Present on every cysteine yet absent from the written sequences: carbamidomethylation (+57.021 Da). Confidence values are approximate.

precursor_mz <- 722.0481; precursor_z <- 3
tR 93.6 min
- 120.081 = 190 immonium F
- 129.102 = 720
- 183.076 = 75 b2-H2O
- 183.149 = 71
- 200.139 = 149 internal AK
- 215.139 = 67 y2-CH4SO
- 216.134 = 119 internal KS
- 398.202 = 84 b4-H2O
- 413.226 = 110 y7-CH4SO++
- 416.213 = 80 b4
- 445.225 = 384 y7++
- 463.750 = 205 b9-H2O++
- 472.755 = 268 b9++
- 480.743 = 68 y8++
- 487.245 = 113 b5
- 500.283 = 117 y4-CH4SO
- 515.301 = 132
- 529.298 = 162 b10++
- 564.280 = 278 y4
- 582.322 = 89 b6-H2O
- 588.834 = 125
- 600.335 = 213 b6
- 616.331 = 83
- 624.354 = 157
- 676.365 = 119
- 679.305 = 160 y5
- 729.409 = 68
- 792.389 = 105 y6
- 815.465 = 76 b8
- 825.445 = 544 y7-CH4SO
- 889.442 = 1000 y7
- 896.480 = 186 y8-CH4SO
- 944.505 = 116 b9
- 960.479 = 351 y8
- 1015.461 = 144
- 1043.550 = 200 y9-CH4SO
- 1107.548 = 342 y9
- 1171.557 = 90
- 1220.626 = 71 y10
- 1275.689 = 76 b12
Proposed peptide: (ac)-SAKSAISKEIFAPLDERM(ox)L
Estimated confidence: very strong
Intensity explained: 78%
Source protein: Syntaxin-binding protein 6 (STXBP6, Q8NFX7)
Position in protein: 2-20
Neutral mass: 2163.122 Da
Order not shown by the fragments: S1-S4, S7-K8, E16-L19

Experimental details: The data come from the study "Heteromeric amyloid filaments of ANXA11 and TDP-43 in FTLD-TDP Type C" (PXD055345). This one is from Homo sapiens. Sample conditions: material: prefrontal cortex, sarkosyl-insoluble filament extract; clinical group: FTLD-TDP type C; extract: sarkosyl-insoluble, chymotrypsin digest; fraction: 1. The peptides come from proteins digested with chymotrypsin. Instrument used: Q Exactive Plus. Fragmentation used: HCD.